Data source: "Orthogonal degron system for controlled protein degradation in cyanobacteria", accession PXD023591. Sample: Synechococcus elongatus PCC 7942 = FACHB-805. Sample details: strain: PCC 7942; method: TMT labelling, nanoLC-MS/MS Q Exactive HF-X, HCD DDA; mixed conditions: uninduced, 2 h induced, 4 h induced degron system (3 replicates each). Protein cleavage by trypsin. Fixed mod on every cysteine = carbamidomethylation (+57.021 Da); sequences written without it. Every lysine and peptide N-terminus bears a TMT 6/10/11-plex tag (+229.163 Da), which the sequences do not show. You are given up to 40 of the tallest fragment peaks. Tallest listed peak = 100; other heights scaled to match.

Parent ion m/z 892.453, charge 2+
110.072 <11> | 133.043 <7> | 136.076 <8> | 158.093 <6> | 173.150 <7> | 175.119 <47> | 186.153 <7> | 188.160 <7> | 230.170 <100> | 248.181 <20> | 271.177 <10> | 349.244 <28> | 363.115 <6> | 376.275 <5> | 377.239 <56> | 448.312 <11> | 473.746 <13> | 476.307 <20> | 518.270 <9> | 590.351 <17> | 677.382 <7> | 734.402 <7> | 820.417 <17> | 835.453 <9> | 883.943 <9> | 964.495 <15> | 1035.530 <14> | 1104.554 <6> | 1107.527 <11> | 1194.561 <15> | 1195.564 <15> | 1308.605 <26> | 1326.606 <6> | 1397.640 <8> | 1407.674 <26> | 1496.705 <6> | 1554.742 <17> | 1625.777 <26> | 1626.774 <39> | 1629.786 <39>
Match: FVNSGTEACMAVLR
Estimated confidence: near certain
Lower-ranked matches: none close
PTMs: only the fixed ones
Elemental formula: C73[13C]4H127N20[15N]O23S2
Monoisotopic mass: 1782.8960 Da
Explained intensity: 70%
Bonds covered: 13 of 13
Observed mass: 1782.891 Da
Identified fragments: 230.170 [intact tag], 377.239 [b1], 175.119 [y1], 349.244 [a1], 1407.674 [y13], 1308.605 [y12], 476.307 [b2], 590.351 [b3], 820.417 [y7], 1195.564 [b9], 964.495 [b7], 1194.561 [y11], 1035.530 [b8], 1107.527 [y10], 448.312 [a2], 271.177 [y2-NH3], 883.943 [parent-NH3²⁺], 835.453 [b6], 1397.640 [b11], 734.402 [b5], 677.382 [b4], 133.043 [imm(C(cam))], 1496.705 [b12], 1326.606 [b10], 158.093 [y1-NH3], 363.115 [internal ACM]